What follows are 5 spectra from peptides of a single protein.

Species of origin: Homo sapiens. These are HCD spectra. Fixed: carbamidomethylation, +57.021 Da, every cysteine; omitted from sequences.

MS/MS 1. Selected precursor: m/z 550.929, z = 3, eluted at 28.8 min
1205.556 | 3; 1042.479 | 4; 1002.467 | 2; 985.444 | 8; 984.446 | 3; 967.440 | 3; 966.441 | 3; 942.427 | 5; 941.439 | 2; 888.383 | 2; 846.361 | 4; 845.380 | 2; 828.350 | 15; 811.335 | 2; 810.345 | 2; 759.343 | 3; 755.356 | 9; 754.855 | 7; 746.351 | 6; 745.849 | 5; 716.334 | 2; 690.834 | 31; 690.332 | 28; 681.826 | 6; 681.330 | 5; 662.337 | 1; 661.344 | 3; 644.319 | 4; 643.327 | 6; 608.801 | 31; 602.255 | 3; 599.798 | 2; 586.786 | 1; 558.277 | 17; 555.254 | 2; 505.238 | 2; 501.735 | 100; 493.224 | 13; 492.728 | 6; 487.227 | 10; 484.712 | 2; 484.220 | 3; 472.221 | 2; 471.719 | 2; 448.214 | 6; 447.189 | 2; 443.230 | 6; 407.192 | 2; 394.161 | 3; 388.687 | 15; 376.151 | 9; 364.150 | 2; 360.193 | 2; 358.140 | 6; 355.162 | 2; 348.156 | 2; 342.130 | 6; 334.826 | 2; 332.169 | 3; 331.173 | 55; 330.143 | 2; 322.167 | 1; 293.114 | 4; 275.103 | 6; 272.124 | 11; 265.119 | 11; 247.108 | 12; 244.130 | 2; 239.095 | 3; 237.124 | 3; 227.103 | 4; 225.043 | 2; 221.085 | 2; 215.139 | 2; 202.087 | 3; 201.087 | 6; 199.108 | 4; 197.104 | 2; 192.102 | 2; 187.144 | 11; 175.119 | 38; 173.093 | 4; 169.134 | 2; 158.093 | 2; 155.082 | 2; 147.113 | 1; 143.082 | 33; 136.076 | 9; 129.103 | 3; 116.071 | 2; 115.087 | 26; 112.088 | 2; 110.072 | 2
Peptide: AAEYTIPEDGRVSEN
Confidence in the match: highly likely
Peak annotations: 448.21: y_4; 661.34: y_6; 331.17: y_6++; 388.69: y_7++; 1002.47: y_9; 501.74: y_9++; 558.28: y_10++; 608.80: y_11++; 690.33: y_12++; 754.86: y_13++; 143.08: b_2; 272.12: b_3; 643.33: y_6-H2O; 644.32: y_6-NH3; 322.17: y_6-H2O++; 759.34: y_7-NH3; 888.38: y_8-NH3; 984.45: y_9-H2O; 985.44: y_9-NH3; 492.73: y_9-H2O++; 493.22: y_9-NH3++; 599.80: y_11-H2O++; 681.33: y_12-H2O++; 681.83: y_12-NH3++; 745.85: y_13-H2O++; 746.35: y_13-NH3++; 115.09: a_2; 244.13: a_3; 173.09: internal AE-CO; 201.09: internal AE; 112.09: imm(R-NH3); 136.08: imm(Y); 690.83: y_12++ iso1; 755.36: y_13++ iso1

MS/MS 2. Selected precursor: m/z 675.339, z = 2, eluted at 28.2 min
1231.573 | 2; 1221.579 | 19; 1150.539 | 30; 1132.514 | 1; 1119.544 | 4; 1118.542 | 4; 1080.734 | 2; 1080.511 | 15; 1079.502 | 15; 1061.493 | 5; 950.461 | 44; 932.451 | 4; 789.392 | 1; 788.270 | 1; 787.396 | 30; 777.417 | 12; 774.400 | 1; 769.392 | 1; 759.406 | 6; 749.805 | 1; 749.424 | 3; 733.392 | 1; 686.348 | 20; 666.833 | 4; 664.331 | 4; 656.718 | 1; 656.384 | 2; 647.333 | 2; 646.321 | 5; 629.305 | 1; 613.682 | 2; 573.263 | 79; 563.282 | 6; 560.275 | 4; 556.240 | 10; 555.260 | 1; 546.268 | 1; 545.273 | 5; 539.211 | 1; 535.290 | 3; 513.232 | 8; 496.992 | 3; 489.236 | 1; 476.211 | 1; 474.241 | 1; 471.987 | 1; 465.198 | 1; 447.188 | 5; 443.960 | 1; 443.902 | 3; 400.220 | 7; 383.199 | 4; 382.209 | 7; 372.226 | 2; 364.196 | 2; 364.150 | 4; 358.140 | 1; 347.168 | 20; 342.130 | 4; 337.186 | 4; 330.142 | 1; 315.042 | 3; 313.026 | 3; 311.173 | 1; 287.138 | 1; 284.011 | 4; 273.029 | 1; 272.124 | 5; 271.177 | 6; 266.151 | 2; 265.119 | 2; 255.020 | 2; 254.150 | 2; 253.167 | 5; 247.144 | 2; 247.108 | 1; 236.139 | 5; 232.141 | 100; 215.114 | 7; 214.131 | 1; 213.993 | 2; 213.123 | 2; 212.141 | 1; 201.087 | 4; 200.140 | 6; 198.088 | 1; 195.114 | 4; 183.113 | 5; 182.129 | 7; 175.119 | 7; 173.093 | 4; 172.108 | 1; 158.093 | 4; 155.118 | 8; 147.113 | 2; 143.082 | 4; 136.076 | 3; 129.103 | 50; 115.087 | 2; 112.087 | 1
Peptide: KAAEYTIPEDGR
Confidence in the match: almost certain
Peak annotations: 175.12: y_1; 232.14: y_2; 347.17: y_3; 476.21: y_4; 573.26: y_5; 686.35: y_6; 787.40: y_7; 950.46: y_8; 1079.50: y_9; 1150.54: y_10; 1221.58: y_11; 200.14: b_2; 271.18: b_3; 400.22: b_4; 563.28: b_5; 664.33: b_6; 777.42: b_7; 1118.54: b_10; 158.09: y_1-NH3; 214.13: y_2-H2O; 215.11: y_2-NH3; 330.14: y_3-NH3; 556.24: y_5-NH3; 769.39: y_7-H2O; 932.45: y_8-H2O; 1061.49: y_9-H2O; 182.13: b_2-H2O; 183.11: b_2-NH3; 253.17: b_3-H2O; 254.15: b_3-NH3; 382.21: b_4-H2O; 545.27: b_5-H2O; 646.32: b_6-H2O; 759.41: b_7-H2O; 372.23: a_4; 535.29: a_5; 749.42: a_7; 666.83: p-NH3++; 115.09: internal AA-CO; 143.08: internal AA; 173.09: internal AE-CO; 201.09: internal AE; 247.11: internal YT-H2O; 265.12: internal YT; 272.12: internal AAE; 342.13: internal PED; 364.15: internal AEY; 465.20: internal AEYT; 112.09: imm(R-NH3); 136.08: imm(Y); 1080.51: y_9 iso1; 1119.54: b_10 iso1

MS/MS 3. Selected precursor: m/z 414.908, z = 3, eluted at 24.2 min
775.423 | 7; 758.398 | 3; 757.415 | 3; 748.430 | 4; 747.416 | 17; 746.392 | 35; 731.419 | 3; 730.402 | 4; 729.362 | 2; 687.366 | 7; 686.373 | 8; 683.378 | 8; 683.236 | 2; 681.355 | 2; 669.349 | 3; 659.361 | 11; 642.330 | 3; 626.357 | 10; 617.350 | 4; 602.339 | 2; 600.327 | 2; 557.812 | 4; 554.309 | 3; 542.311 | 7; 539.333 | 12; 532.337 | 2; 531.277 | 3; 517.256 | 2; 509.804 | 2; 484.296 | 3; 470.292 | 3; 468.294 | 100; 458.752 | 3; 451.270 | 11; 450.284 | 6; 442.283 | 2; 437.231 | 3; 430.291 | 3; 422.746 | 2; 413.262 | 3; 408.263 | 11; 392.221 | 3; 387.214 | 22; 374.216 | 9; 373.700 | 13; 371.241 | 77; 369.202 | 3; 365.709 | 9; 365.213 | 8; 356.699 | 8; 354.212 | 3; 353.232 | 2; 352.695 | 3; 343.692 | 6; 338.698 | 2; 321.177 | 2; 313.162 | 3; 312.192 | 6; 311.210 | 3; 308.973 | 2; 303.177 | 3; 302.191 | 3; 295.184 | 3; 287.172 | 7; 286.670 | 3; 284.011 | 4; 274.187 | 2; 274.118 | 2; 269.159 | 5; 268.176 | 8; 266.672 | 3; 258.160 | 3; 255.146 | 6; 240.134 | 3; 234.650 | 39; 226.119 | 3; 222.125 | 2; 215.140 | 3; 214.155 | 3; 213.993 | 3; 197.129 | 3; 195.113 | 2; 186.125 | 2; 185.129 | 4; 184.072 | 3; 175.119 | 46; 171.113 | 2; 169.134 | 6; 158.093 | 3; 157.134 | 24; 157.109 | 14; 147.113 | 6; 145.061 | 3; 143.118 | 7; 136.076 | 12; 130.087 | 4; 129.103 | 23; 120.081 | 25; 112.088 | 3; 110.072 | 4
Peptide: KRQFGSAPPVR
Confidence in the match: almost certain
Peak annotations: 175.12: y_1; 274.19: y_2; 371.24: y_3; 186.13: y_3++; 468.29: y_4; 234.65: y_4++; 539.33: y_5; 626.36: y_6; 683.38: y_7; 557.81: y_10++; 413.26: b_3; 617.35: b_5; 352.70: b_6++; 775.42: b_7; 157.11: y_1-H2O; 158.09: y_1-NH3; 353.23: y_3-H2O; 354.21: y_3-NH3; 450.28: y_4-H2O; 451.27: y_4-NH3; 268.18: b_2-NH3; 542.31: b_4-H2O; 600.33: b_5-NH3; 686.37: b_6-H2O; 687.37: b_6-NH3; 343.69: b_6-H2O++; 757.42: b_7-H2O; 758.40: b_7-NH3; 145.06: internal GS; 169.13: internal PV-CO; 195.11: internal PP; 197.13: internal PV; 112.09: imm(R-NH3); 120.08: imm(F)

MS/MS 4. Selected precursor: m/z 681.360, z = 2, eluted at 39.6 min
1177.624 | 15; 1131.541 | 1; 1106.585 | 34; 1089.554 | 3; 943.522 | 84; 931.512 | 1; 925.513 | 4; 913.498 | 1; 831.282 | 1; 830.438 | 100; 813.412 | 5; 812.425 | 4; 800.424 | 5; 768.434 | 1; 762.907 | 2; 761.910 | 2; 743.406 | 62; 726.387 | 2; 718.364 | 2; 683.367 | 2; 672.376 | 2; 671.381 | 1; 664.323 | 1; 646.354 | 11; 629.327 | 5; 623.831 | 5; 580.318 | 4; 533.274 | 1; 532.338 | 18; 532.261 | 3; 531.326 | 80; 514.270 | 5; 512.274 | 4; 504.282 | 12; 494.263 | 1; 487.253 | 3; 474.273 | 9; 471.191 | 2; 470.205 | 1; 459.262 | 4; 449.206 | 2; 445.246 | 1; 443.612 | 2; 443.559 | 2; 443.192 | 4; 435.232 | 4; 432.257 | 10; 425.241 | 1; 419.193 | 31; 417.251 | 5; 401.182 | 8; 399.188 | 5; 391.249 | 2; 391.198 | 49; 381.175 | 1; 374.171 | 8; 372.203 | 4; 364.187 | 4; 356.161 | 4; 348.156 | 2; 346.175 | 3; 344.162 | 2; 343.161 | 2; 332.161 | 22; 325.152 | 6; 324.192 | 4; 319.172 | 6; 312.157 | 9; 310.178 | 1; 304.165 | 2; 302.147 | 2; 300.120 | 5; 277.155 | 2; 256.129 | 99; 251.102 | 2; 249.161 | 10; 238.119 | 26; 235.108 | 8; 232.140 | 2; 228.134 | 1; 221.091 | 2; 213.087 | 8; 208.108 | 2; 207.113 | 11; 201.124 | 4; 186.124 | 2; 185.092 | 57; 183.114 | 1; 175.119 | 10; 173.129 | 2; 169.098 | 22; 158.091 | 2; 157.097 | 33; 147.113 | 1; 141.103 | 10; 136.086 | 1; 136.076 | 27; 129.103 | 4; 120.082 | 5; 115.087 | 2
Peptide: SPAYISPDVLSGR
Confidence in the match: almost certain
Peak annotations: 175.12: y_1; 232.14: y_2; 319.17: y_3; 432.26: y_4; 531.33: y_5; 646.35: y_6; 743.41: y_7; 372.20: y_7++; 830.44: y_8; 943.52: y_9; 1106.59: y_10; 1177.62: y_11; 185.09: b_2; 256.13: b_3; 419.19: b_4; 158.09: y_1-NH3; 302.15: y_3-NH3; 629.33: y_6-NH3; 812.43: y_8-H2O; 813.41: y_8-NH3; 925.51: y_9-H2O; 1089.55: y_10-NH3; 238.12: b_3-H2O; 401.18: b_4-H2O; 514.27: b_5-H2O; 157.10: a_2; 228.13: a_3; 391.20: a_4; 141.10: internal PA-CO; 169.10: internal PA; 173.13: internal IS-CO; 183.11: internal IS-H2O; 201.12: internal IS; 207.11: internal AY-CO; 213.09: internal PD; 235.11: internal AY; 249.16: internal YI-CO; 277.16: internal YI; 300.12: internal SPD; 312.16: internal PDV; 332.16: internal PAY; 346.18: internal YIS-H2O; 364.19: internal YIS; 399.19: internal SPDV; 425.24: internal PDVL; 445.25: internal PAYI; 512.27: internal PDVLS; 136.08: imm(Y)

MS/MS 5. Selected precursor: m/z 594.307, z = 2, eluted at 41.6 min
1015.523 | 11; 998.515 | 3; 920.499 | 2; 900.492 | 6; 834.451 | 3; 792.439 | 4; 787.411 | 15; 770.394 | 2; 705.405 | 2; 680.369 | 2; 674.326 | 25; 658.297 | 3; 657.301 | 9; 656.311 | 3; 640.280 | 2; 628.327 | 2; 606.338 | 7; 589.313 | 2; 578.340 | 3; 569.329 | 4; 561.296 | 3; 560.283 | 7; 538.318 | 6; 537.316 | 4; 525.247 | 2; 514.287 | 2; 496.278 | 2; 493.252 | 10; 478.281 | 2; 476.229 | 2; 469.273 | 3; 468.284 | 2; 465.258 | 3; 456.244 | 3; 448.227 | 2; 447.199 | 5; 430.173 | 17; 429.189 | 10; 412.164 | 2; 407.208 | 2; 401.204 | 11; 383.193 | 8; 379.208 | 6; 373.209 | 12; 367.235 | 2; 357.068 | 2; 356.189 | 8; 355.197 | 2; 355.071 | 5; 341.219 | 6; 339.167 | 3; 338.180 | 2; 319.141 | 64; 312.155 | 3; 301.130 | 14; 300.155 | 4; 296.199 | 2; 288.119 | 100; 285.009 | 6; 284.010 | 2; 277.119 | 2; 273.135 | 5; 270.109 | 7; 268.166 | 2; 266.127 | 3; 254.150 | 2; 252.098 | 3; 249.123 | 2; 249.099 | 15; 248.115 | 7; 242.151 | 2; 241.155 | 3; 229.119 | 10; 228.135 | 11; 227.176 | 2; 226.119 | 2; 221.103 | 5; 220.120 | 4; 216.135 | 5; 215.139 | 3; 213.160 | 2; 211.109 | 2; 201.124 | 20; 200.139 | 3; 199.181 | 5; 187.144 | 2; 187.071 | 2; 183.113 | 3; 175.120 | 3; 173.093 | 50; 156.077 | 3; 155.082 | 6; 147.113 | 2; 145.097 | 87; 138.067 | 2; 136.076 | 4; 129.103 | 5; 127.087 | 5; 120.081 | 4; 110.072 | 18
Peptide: TADLINLQHY
Confidence in the match: almost certain
Peak annotations: 319.14: y_2; 447.20: y_3; 560.28: y_4; 674.33: y_5; 787.41: y_6; 900.49: y_7; 1015.52: y_8; 173.09: b_2; 288.12: b_3; 401.20: b_4; 514.29: b_5; 628.33: b_6; 301.13: y_2-H2O; 429.19: y_3-H2O; 430.17: y_3-NH3; 657.30: y_5-NH3; 155.08: b_2-H2O; 270.11: b_3-H2O; 383.19: b_4-H2O; 496.28: b_5-H2O; 145.10: a_2; 373.21: a_4; 187.07: internal AD; 199.18: internal LI-CO; 200.14: internal IN-CO; 201.12: internal DL-CO; 227.18: internal LI; 228.14: internal IN; 229.12: internal DL; 242.15: internal LQ; 266.13: internal QH; 300.16: internal ADL; 341.22: internal LIN; 379.21: internal LQH; 456.24: internal DLIN; 493.25: internal NLQH; 110.07: imm(H); 136.08: imm(Y)

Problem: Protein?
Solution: Serine/threonine-protein kinase 40 (STK40, Q8N2I9).

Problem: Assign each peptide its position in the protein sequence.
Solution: TADLINLQHY (153-162), SPAYISPDVLSGR (236-248), KAAEYTIPEDGR (287-298), AAEYTIPEDGRVSEN (288-302), KRQFGSAPPVR (401-411).

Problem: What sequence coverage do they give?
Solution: Sequence coverage is 11% (50 of 435 residues).